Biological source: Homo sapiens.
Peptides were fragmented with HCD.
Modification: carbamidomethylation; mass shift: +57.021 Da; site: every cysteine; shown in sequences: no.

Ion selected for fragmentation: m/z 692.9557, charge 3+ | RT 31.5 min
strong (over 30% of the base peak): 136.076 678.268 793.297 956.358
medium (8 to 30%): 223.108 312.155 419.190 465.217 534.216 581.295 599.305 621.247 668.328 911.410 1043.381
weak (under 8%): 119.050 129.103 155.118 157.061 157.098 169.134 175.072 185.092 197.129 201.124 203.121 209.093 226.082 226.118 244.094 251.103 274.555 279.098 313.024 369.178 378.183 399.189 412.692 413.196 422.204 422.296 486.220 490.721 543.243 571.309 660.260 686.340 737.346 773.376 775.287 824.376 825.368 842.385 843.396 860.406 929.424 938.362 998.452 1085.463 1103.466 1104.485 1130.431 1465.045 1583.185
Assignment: SPVDSLSSSSSSYDGSDRED (confidence 99%)
Mass error: +2.4 ppm; Share of listed intensity explained: 80%; Backbone bonds with an ion: 15 of 19; Source protein: Myocyte-specific enhancer factor 2A (MEF2A, Q02078); Neutral mass: 2075.845 Da
Fragment annotation:
mz,ion
678.27,y6
793.30,y7
136.08,imm. Y
956.36,y8
1043.38,y9
534.22,y4
419.19,y3
599.31,b6
223.11,internal SY-CO
581.30,b6-H2O
621.25,y5
668.33,b7-H2O
312.16,internal PVD
775.29,y7-H2O
660.26,y6-H2O
399.19,b4
175.07,internal SS
185.09,b2
157.06,internal SS-H2O
279.10,internal YD
571.31,a6
486.22,b5
773.38,b8
938.36,y8-H2O
929.42,b10-H2O
1130.43,y10
157.10,a2
686.34,b7
842.39,b9-H2O
251.10,internal SY
860.41,b9
201.12,internal SL
197.13,internal PV
169.13,internal PV-CO